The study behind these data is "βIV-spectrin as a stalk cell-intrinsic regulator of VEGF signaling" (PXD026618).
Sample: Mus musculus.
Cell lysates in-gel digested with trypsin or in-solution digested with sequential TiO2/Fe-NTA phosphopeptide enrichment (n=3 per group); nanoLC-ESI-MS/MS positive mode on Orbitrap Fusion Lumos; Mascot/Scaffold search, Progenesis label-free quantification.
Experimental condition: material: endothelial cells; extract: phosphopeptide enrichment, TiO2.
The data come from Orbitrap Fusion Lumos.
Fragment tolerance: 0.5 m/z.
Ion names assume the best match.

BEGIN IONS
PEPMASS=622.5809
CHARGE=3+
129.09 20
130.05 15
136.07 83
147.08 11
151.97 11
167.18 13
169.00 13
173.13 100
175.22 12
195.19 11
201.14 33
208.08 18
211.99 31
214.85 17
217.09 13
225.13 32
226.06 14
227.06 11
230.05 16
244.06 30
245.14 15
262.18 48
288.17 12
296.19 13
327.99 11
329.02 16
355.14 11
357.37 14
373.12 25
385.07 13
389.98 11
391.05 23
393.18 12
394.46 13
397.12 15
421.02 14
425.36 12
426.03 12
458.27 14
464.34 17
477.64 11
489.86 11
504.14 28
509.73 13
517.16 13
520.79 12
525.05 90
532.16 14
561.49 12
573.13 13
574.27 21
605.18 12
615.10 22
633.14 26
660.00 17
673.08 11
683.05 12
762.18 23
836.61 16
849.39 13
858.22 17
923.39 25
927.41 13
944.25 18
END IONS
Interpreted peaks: [(262.18, "y2+"), (211.99, "b2-H2O+"), (244.06, "y2-H2O+"), (504.14, "y4+"), (633.14, "y5+"), (391.05, "y3+"), (762.18, "y6+"), (230.05, "b2+"), (397.12, "b3+"), (425.36, "y7++"), (147.08, "y1+")]
Rank 1: KTS(+79.97)FDENDSEELEDK - medium; or KT(+79.97)SFDENDSEELEDK - very low; or KTSFDENDS(+79.97)EELEDK - very low
Organism: Mus musculus